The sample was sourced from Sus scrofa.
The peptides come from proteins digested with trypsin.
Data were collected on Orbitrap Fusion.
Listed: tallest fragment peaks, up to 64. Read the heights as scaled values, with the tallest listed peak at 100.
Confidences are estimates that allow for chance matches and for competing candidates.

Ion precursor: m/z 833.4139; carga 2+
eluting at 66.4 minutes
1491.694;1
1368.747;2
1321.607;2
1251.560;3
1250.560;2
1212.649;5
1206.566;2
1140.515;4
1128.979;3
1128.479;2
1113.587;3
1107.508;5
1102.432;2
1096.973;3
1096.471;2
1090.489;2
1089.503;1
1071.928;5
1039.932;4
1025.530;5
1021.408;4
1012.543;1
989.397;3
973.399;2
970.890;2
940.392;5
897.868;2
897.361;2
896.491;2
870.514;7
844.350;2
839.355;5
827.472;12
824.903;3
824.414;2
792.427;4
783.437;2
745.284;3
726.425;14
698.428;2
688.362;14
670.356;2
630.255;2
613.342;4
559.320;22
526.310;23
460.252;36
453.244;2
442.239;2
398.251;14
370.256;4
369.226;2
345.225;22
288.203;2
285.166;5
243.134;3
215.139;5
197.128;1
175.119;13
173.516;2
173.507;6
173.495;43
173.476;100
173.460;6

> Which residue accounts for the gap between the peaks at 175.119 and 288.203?
The spacing of 113.084 matches leucine or isoleucine (L/I), whose residue mass is 113.084.

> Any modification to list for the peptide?
Yes. To be listed: trioxidation on C8.

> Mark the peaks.
175.119 y1 +R, 288.203 y2 +L, 345.225 y3 +G, 460.252 y4 +D, 559.320 y5 +V, 688.362 y6 +E, 839.355 y7 +C(triox), 1140.515 y10 +SLT, 285.166 b2 +RQ, 398.251 b3 +I, 526.310 b4 +Q, 613.342 b5 +S, 726.425 b6 +L, 827.472 b7 +T, 1107.508 b9 +C(triox)E, 1321.607 b11 +VD, 442.239 y4-H2O, 670.356 y6-H2O, 1250.560 y11-H2O, 1251.560 y11-NH3, 1089.503 b9-H2O, 1090.489 b9-NH3, 370.256 a3, 698.428 a6, 824.414 parent-H2O 2+, 824.903 parent-NH3 2+, 197.128 int. LT-H2O, 215.139 int. LT

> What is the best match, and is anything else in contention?
RQIQSLTC(triox)EVDGLR
Match probability: 0.90
Competing matches: n/a

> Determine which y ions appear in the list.
y1, y2, y3, y4, y5, y6, y7 and y10.

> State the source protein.
Peripherin (PRPH, A0A8D0V205), residues 316 to 329 (not unique: other genes encoding it, 4).

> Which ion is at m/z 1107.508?
The peak at m/z 1107.508 is the ion b9, which here means the first 9 residues (RQIQSLTCE), charge 1+.

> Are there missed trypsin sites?
1, after R1.